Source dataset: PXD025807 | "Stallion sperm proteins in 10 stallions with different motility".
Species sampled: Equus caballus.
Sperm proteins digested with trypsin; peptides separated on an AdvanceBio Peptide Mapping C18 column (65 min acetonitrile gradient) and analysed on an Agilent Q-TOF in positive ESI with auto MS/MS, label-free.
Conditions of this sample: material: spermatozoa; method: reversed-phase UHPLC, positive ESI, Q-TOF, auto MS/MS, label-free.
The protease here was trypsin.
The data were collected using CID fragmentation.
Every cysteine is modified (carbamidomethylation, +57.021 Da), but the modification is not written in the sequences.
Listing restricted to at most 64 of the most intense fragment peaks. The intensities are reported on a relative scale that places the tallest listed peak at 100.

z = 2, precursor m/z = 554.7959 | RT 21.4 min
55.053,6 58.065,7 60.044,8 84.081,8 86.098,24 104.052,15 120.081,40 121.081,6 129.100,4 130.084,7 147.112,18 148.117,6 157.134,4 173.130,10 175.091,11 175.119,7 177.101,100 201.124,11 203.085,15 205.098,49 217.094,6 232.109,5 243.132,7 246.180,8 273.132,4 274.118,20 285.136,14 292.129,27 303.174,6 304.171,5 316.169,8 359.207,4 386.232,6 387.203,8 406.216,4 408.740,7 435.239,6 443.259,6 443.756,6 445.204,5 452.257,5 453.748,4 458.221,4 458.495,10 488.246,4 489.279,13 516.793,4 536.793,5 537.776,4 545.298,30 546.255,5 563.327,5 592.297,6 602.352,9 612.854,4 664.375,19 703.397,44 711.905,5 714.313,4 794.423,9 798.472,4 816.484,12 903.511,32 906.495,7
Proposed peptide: MALETFIQR (0.99)
Mods: none; Molecular formula: C49H81N13O14S; Calculated mass: 1107.5747 Da; Precursor mass error: +2.3 ppm; Share of listed intensity explained: 24%; Bond coverage: 7 of 8; Taxon: Equus caballus; Measured neutral mass: 1107.577 Da; Order taken from the database: F6-I7
Fragment matches: immonium L/I (86.098); immonium M (104.052); immonium F (120.081); a2 (175.091); y1 (175.119); b2 (203.085); y2 (303.174); b3 (316.169); b4 (445.204); y7 2+ (453.748); y8 2+ (489.279); b5 (546.255); y4 (563.327); y5 (664.375); y7 (906.495)
Probably co-isolated: GFSLTQDLVK [z=2] - y1 (147.112); b2 (205.098); y2 (246.180); b3 (292.129); y5 (602.352); y6 (703.397); y7 (816.484); y8 (903.511)